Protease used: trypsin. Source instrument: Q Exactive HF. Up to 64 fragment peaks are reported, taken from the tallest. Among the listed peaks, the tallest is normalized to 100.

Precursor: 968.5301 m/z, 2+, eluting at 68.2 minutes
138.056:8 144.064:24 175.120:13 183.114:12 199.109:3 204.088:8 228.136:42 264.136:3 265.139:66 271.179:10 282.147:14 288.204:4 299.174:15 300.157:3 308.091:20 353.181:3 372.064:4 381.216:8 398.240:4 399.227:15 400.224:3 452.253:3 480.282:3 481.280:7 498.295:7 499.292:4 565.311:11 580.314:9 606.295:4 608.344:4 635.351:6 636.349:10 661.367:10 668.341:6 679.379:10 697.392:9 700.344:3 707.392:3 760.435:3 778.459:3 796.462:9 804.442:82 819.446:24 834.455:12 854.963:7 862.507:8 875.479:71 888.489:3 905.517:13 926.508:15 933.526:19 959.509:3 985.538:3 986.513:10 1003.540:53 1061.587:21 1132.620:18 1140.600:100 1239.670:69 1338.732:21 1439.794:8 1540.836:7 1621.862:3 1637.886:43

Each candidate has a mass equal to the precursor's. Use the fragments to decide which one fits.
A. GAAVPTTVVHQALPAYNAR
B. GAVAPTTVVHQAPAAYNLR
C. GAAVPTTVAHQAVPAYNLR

B. Number of matched b and y ions: 18 for A, 23 for B and 12 for C.

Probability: 0.99
Assignments:
1140.60	y10
804.44	y7
875.48	y8
1239.67	y11
1003.54	y9
1637.89	y15
228.14	b3
819.45	y15^2
1061.59	b11
1338.73	y12
933.53	b10
1132.62	b12
299.17	b4
399.23	internal PTTV
282.15	internal PTT-H2O
175.12	y1
565.31	y4
636.35	y5
986.51	y9-NH3
679.38	b8-H2O
271.18	y2-NH3
697.39	b8
580.31	b7-H2O
796.46	b9
1439.79	y13
854.96	y16^2
1540.84	y14
498.30	internal PTTVV
288.20	y2
199.11	internal PT
300.16	internal PTT
707.39	y6